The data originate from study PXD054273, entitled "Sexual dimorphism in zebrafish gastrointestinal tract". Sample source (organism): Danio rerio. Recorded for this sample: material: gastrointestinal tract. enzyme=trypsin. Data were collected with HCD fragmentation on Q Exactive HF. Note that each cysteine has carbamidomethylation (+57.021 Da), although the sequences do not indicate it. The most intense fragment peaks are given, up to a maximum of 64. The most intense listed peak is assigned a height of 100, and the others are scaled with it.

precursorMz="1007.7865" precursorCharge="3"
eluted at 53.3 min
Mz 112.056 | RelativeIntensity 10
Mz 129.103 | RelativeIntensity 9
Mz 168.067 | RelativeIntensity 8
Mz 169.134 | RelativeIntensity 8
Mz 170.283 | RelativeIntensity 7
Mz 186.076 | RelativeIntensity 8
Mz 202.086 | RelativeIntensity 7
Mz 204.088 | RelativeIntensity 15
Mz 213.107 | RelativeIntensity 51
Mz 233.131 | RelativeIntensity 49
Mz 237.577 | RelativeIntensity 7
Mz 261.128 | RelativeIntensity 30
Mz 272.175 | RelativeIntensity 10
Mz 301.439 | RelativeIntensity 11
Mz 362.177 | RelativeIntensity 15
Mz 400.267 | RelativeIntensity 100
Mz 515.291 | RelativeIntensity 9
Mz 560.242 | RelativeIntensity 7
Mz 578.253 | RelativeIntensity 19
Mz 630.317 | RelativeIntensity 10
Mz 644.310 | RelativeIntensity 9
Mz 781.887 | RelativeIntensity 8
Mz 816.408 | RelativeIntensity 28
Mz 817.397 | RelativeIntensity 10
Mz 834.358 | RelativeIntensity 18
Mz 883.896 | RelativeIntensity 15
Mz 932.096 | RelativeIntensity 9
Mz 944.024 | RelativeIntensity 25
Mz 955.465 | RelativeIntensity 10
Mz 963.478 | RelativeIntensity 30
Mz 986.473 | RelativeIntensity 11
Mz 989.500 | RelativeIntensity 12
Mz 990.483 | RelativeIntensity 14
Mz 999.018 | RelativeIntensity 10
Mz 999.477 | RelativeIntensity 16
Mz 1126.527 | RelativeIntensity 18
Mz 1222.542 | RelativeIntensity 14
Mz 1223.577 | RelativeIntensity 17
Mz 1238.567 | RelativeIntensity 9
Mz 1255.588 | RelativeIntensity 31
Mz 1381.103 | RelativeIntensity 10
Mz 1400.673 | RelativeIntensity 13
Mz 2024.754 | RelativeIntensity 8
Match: M(ox)ITTDPDKTSTDSSGNVEYFWDDPRK (very likely, 90%)
PTMs: oxidation on M1
Formula: C129H193N33O49S
Calculated monoisotopic mass: 3020.3346 Da
Precursor error: +1.0 ppm
Matched intensity: 57%
Cleavages seen: 11 of 25
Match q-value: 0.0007
Protein: Meprin A subunit (mep1ba, B8JKC0)
Species: Danio rerio
Annotated peaks: 129.103 [y1-H2O] | 233.131 [a2] | 261.128 [b2] | 362.177 [b3] | 400.267 [y3] | 515.291 [y4] | 560.242 [b5-H2O] | 578.253 [b5] | 630.317 [y5] | 816.408 [y6] | 834.358 [b16++] | 883.896 [b17++] | 963.478 [y7] | 1126.527 [y8] | 1222.542 [y21++] | 1238.567 [y9-NH3] | 1255.588 [y9] | 1381.103 [y24++]